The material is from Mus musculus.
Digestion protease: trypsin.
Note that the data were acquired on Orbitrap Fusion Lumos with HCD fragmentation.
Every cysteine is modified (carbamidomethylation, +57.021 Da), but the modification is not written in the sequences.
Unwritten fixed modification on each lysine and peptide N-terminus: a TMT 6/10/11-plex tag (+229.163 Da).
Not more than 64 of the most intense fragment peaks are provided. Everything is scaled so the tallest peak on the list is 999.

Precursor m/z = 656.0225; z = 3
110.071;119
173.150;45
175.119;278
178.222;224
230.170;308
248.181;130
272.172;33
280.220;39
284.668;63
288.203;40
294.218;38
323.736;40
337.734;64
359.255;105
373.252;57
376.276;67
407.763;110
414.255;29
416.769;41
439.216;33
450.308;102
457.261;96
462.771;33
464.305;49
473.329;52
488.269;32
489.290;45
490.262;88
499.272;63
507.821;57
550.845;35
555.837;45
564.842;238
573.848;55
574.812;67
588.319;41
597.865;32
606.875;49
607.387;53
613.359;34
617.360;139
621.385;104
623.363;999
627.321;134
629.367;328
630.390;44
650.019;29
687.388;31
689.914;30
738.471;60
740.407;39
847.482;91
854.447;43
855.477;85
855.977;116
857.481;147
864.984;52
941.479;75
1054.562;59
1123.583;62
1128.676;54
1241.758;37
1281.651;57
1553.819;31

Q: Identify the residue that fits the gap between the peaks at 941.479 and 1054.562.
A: Taking the difference yields 113.083, in agreement with leucine or isoleucine (L/I), residue mass 113.084.

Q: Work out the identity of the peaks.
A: {"y1": 175.119, "y4": 490.262, "y5": 627.321, "y6": 740.407, "y7": 854.447, "y8": 941.479, "y9": 1054.562, "b1²⁺": 294.218, "b2²⁺": 337.734, "b3²⁺": 373.252, "y10-H3PO4": 1123.583, "y12-H3PO4": 1281.651, "b4-H3PO4²⁺": 407.763, "b5-H3PO4²⁺": 464.305, "b6-H3PO4²⁺": 507.821, "b7-H3PO4": 1128.676, "b7-H3PO4²⁺": 564.842, "b8-H3PO4": 1241.758, "b8-H3PO4²⁺": 621.385, "b9-H3PO4²⁺": 689.914, "b12-H3PO4²⁺": 847.482, "precursor-H3PO4³⁺": 623.363, "precursor-H2O³⁺": 650.019, "immonium H": 110.071, "whole tag": 230.170}

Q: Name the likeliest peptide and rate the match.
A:
1) KSAS(+79.97)LSNLHSLDR - confident, 99%

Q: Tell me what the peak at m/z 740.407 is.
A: Ion y6 is the peak at m/z 740.407: the last 6 residues (LHSLDR), charge 1+.

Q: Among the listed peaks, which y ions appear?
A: y1, y4, y5, y6, y7, y8 and y9.

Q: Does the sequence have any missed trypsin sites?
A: It contains 1, located after K1.